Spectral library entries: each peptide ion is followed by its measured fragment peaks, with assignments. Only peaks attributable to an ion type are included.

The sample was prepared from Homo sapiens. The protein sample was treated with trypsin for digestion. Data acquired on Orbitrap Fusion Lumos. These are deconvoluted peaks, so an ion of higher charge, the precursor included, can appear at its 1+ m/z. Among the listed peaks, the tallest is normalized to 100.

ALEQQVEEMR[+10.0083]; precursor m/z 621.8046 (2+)
[
{"mz": 157.133, "i": 58} "a(2)"
{"mz": 185.128, "i": 52} "b(2)"
{"mz": 314.171, "i": 9} "b(3)"
{"mz": 316.168, "i": 16} "y(2)"
{"mz": 445.211, "i": 21} "y(3)"
{"mz": 574.253, "i": 64} "y(4)"
{"mz": 673.321, "i": 78} "y(5)"
{"mz": 783.369, "i": 10} "y(6)-H2O"
{"mz": 784.355, "i": 10} "y(6)-NH3"
{"mz": 801.380, "i": 74} "y(6)"
{"mz": 911.428, "i": 12} "y(7)-H2O"
{"mz": 912.414, "i": 19} "y(7)-NH3"
{"mz": 929.438, "i": 78} "y(7)"
{"mz": 1040.466, "i": 21} "b(9)-H2O"
{"mz": 1058.482, "i": 100} "b(9)"
]
P(correct): 0.99

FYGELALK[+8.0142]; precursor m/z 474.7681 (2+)
[
{"mz": 120.081, "i": 59} "immonium F"
{"mz": 136.076, "i": 35} "immonium Y"
{"mz": 137.117, "i": 2} "y(1)-H2O"
{"mz": 155.127, "i": 5} "y(1)"
{"mz": 185.128, "i": 4} "int. LA"
{"mz": 268.211, "i": 6} "y(2)"
{"mz": 283.144, "i": 64} "a(2)"
{"mz": 300.155, "i": 6} "int. GEL"
{"mz": 311.138, "i": 3} "b(2)"
{"mz": 339.248, "i": 5} "y(3)"
{"mz": 371.192, "i": 13} "int. GELA"
{"mz": 452.333, "i": 8} "y(4)"
{"mz": 638.397, "i": 100} "y(6)"
{"mz": 801.461, "i": 47} "y(7)"
]
P(correct): 0.99